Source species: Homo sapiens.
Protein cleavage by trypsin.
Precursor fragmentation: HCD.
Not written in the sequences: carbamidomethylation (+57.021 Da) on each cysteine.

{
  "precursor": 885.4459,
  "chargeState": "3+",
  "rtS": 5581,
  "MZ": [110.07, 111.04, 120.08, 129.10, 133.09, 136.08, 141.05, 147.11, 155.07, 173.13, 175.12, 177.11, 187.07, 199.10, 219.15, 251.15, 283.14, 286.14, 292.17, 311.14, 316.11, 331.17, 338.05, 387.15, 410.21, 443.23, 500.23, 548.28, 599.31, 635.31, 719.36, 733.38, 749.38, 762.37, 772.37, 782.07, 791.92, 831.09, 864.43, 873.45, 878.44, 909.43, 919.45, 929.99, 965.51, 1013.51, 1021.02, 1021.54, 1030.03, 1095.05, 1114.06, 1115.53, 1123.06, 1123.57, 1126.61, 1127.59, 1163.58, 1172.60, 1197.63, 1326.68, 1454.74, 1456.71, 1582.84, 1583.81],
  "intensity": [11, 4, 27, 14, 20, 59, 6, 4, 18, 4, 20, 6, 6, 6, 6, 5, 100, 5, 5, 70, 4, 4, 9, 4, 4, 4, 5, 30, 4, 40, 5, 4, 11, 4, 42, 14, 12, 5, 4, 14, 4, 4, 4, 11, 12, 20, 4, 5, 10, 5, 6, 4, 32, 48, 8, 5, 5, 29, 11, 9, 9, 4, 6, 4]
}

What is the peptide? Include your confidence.
YFVGEEALYKQEALQLHSPFER [almost certain, 99%]

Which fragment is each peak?
283.14 = a2; 311.14 = b2; 136.08 = Imm-Y; 1123.57 = y19 2+ M+1; 772.37 = y6; 635.31 = y5; 1123.06 = y19 2+; 548.28 = y4; 1172.60 = y20 2+; 120.08 = Imm-F; 175.12 = y1; 1013.51 = y8; 873.45 = y14 2+; 782.07 = y20 3+; 965.51 = y16 2+; 791.92 = y13 2+; 110.07 = Imm-H; 1197.63 = y10; 929.99 = y15 2+; 1030.03 = y17 2+; 1326.68 = y11; 1454.74 = y12; 1126.61 = y9; 1582.84 = y13; 1114.06 = y19-H2O 2+; 187.07 = internal GE; 286.14 = internal VGE; 292.17 = internal YK; 831.09 = y21 3+; 1163.58 = y20-H2O 2+; 251.15 = internal LH; 719.36 = y12-NH3 2+; 1021.02 = y17-H2O 2+; 410.21 = b3; 387.15 = internal GEEA; 316.11 = internal GEE; 443.23 = y7 2+; 909.43 = b8